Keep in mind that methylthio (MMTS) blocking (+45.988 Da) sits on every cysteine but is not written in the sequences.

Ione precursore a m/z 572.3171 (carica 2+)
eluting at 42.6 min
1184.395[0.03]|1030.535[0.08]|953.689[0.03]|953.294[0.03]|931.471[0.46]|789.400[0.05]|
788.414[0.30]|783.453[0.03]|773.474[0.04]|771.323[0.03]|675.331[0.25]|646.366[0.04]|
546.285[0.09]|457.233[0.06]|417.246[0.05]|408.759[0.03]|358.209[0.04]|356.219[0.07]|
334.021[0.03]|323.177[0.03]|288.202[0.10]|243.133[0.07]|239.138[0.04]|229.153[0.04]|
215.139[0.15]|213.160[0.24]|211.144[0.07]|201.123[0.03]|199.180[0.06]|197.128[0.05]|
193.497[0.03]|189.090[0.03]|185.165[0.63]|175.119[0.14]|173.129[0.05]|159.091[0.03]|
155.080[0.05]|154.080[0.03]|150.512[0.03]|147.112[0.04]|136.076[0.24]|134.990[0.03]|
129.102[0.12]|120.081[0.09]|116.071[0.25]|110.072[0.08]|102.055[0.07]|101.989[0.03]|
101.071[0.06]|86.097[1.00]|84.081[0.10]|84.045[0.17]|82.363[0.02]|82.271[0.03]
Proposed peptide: IVE[+14.0157]LEEELR [90%]
Modifications: methylation on E3; Bonds covered: 8 of 8; Protein match: Eukaryotic translation initiation factor 5B isoform X1 (LOC103506877, A0A3Q0IMY8); Protein's organism: Diaphorina citri
Ions assigned: 175.119 is y1, 288.202 is y2, 417.246 is y3, 546.285 is y4, 675.331 is y5, 788.414 is y6, 931.471 is y7, 1030.535 is y8, 213.160 is b2, 356.219 is b3, 457.233 is y7-H2O 2+, 185.165 is a2, 215.139 is VE[+14.0157]-CO internal, 243.133 is VE[+14.0157] internal, 84.045 is immonium E-H2O, 86.097 is immonium L/I, 102.055 is immonium E

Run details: The sample originates from Diaphorina citri. Cleaved with trypsin. Analysis was carried out on Q Exactive.